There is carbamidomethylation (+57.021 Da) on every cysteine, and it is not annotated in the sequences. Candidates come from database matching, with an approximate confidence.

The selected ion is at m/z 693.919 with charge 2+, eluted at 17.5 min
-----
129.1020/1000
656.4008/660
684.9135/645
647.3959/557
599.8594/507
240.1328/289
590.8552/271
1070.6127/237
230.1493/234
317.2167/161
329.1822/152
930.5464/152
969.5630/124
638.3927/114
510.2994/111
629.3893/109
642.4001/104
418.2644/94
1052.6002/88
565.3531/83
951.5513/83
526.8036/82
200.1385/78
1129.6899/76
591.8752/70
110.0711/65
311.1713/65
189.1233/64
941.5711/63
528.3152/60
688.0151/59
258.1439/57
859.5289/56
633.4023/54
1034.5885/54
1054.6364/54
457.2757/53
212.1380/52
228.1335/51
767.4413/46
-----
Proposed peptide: EKAKAKELATKLG
Estimated confidence: almost certain
Chemical formula: C61H111N17O19; Cleavages seen: 9 of 12; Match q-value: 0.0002; Protein match: Large ribosomal subunit protein eL8 (RPL7A, P62424); Protein's organism: Homo sapiens; Measured neutral mass: 1385.823 Da; Stretches of unproven order: E7-A9, L12-G13
Fragment assignments: 656.4008 [b6], 684.9135 [parent-H2O++], 647.3959 [b12-H2O++], 599.8594 [b11++], 240.1328 [b2-H2O], 590.8552 [b11-H2O++], 1070.6127 [b10], 230.1493 [a2], 317.2167 [y3], 329.1822 [b3], 930.5464 [y9], 969.5630 [b9], 638.3927 [b6-H2O], 510.2994 [b5-H2O], 629.3893 [y12++], 418.2644 [y4], 1052.6002 [b10-H2O], 565.3531 [y11++], 951.5513 [b9-H2O], 526.8036 [b10-H2O++], 200.1385 [KA internal], 1129.6899 [y11], 311.1713 [b3-H2O], 189.1233 [y2], 941.5711 [a9], 528.3152 [b5], 258.1439 [b2], 859.5289 [y8], 457.2757 [b4], 767.4413 [b7-H2O]

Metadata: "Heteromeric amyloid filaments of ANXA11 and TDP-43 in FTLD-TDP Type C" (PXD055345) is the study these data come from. Species of origin: Homo sapiens. Conditions of this sample: material: prefrontal cortex, sarkosyl-insoluble filament extract; clinical group: FTLD-TDP type C; extract: sarkosyl-insoluble, chymotrypsin digest; fraction: 2. Protease used: chymotrypsin. These are HCD spectra acquired on Q Exactive Plus.